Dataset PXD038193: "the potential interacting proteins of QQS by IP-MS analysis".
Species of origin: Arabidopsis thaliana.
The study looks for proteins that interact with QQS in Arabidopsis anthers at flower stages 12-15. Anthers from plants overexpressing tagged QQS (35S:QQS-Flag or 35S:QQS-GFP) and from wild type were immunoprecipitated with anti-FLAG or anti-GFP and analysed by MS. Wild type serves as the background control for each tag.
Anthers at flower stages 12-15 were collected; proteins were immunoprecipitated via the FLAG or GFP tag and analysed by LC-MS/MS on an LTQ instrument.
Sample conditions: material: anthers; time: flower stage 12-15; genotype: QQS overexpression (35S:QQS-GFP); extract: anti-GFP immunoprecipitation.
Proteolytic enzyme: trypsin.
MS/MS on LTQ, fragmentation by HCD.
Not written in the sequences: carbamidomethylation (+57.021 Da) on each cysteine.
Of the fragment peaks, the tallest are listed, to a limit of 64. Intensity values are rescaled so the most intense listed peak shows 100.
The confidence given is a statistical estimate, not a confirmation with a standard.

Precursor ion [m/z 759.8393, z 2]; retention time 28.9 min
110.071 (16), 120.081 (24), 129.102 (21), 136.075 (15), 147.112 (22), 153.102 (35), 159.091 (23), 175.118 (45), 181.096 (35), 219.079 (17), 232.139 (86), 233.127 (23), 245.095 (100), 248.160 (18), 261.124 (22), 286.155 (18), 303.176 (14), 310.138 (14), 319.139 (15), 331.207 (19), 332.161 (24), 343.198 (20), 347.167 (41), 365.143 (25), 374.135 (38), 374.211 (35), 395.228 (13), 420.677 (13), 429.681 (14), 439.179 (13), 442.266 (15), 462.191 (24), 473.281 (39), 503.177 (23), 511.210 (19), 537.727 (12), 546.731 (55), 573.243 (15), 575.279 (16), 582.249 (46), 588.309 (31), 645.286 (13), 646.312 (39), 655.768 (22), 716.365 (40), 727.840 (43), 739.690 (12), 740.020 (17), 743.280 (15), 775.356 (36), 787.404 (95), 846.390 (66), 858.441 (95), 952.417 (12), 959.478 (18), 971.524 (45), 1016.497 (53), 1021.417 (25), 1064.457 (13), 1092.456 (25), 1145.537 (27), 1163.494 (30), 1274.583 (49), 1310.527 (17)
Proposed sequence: PM(ox)EEGLAEAIDDGR 0.99
PTMs: oxidation on M2; Monoisotopic mass: 1517.6668 Da; Share of listed intensity explained: 40%; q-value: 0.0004; Taxon: Arabidopsis thaliana; Neutral mass: 1517.664 Da
Fragment ions:
* 245.10 = b2
* 232.14 = y2
* 846.39 = y8
* 1016.50 = y10
* 1274.58 = y12
* 175.12 = y1
* 727.84 = p-CH4SO++
* 347.17 = y3
* 646.31 = y6
* 374.14 = b3
* 775.36 = y7
* 181.10 = b2-CH4SO
* 1145.54 = y11
* 462.19 = y4
* 503.18 = b4
* 959.48 = y9
* 575.28 = y5
* 310.14 = b3-CH4SO
* 439.18 = b4-CH4SO